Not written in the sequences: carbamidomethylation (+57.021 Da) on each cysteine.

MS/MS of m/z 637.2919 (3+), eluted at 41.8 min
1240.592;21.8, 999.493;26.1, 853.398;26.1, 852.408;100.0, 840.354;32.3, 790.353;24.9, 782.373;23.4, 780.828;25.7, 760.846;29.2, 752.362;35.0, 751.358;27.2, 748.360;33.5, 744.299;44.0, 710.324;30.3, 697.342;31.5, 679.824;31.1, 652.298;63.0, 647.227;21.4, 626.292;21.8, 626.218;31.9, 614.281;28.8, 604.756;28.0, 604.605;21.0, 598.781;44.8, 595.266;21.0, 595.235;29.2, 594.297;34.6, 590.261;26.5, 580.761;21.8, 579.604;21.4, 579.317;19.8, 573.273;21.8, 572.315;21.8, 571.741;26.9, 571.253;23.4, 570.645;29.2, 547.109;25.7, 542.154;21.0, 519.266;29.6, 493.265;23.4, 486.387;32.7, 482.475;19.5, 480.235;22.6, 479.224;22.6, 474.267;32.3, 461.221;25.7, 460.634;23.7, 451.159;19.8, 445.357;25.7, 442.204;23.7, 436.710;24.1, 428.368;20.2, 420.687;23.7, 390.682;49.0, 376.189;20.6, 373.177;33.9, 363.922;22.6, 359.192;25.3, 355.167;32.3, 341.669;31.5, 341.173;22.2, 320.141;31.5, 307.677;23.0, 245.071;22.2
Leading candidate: ADKEQHAMFTVFDENK
Probability correct: 0.90
PTMs: none
Elemental formula: C83H124N22O28S
Share of listed intensity explained: 26%
Stretches of unproven order: A1-H6, F12-D13, E14-K16
Peak assignments: 852.408 y7 | 652.298 y5 | 390.682 b7++ | 373.177 y3-NH3 | 355.167 b6++ | 760.846 b13++ | 751.358 y6 | 571.741 b10-NH3++ | 853.398 y14-H2O++ | 999.493 y8 | 571.253 b10-H2O++ | 1240.592 b11-H2O | 376.189 y6++

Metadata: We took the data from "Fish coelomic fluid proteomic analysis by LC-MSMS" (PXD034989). Peptides were generated by digestion with trypsin. The instrument used was timsTOF Pro.